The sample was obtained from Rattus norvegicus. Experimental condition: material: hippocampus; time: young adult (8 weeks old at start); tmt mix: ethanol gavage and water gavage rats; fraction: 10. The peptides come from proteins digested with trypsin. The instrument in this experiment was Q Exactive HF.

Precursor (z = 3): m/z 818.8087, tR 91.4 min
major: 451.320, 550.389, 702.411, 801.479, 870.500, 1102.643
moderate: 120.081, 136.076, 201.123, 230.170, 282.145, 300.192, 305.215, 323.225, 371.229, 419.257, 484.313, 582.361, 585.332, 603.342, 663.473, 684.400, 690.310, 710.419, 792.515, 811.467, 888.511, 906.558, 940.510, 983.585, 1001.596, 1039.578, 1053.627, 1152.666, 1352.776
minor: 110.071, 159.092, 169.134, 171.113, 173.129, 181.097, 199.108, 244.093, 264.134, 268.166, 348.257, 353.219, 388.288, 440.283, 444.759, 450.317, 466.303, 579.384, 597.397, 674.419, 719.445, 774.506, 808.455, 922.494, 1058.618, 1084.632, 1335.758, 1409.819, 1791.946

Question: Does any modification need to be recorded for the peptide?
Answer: Yes; a TMTpro tag on the N-terminus and a TMTpro tag on K17.

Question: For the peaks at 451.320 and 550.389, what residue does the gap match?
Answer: The gap comes to 99.069. The residue that fits is valine (V), residue mass 99.068.

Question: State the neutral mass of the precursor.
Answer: From (m/z − 1.00728) × 3 we get 2453.404 Da.

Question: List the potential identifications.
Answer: [TMTpro]-NPSVVSLTPTTFNELVK[TMTpro], 0.99

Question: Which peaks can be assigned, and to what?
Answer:
Imm-F	120.081
int(TP-CO)	171.113
int(SL-CO)	173.129
int(TP-H2O)	181.097
int(TP)	199.108
int(SL)	201.123
int(NE)	244.093
int(VSL)	300.192
cleaved tag	305.215
b1	419.257
y1	451.320
y2	550.389
b3-H2O	585.332
b3	603.342
y3	663.473
a4	674.419
b4-H2O	684.400
int(PTTFNE)	690.310
b4	702.411
y4-H2O	774.506
y4	792.515
b5	801.479
b6-H2O	870.500
b6	888.511
y5	906.558
b7-H2O	983.585
b7	1001.596
y6	1053.627
b8-H2O	1084.632
b8	1102.643
y9-NH3	1335.758
y9	1352.776
b14	1791.946

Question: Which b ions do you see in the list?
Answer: b1, b3, b4, b5, b6, b7, b8 and b14.